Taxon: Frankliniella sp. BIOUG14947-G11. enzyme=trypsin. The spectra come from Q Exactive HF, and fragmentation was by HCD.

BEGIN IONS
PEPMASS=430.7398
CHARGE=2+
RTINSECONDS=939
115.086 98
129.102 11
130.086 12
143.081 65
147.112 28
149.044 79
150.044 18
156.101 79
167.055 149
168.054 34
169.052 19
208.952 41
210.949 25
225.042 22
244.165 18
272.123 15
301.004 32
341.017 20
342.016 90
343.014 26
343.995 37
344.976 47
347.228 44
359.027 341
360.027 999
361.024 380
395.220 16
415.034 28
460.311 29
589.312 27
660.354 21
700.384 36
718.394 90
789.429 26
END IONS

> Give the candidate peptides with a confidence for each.
AAEELK(lac)K - strong, 90%

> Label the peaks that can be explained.
147.112 -> y1+, 347.228 -> y2+, 460.311 -> y3+, 718.394 -> y5+, 789.429 -> y6+, 395.220 -> y6++, 143.081 -> b2+, 272.123 -> b3+, 129.102 -> y1-H2O+, 130.086 -> y1-NH3+, 700.384 -> y5-H2O+, 115.086 -> a2+

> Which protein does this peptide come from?
Troponin I (KUF71_013244, A0AAE1HP66, Frankliniella fusca), residues 55 to 61; the same sequence is also encoded elsewhere (other genes: 1).

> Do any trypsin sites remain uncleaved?
There are none.

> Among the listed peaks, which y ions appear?
y1, y2, y3, y5 and y6.

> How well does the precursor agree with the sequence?
m/z calculated: 430.7398. Resulting error: -0.1 ppm.